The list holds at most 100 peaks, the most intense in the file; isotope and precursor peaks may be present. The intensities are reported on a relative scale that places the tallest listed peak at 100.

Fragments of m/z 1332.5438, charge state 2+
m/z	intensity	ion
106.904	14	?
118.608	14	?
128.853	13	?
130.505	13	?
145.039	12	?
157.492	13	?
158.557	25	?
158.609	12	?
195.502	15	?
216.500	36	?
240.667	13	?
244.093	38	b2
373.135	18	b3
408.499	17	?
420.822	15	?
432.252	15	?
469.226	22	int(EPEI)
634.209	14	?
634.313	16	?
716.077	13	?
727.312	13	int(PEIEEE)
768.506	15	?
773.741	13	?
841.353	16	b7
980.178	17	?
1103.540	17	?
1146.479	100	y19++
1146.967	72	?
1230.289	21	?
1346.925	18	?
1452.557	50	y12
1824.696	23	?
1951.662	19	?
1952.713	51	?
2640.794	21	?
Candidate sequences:
1. NEEPEIEEEIDESEDETVDEER 0.60

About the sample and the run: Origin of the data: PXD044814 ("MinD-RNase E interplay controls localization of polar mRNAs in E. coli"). Derived from Escherichia coli. The sample: strain: chi1488 (minicell-producing); material: minicells (cell poles); extract: anti-GFP pull-down of MS2-GFP-bound RNA, on-bead tryptic digest. Enzyme used for proteolysis: trypsin. Run on Q Exactive Plus. Multiply charged fragments may be listed at their singly charged m/z, since the data were charge-deconvoluted.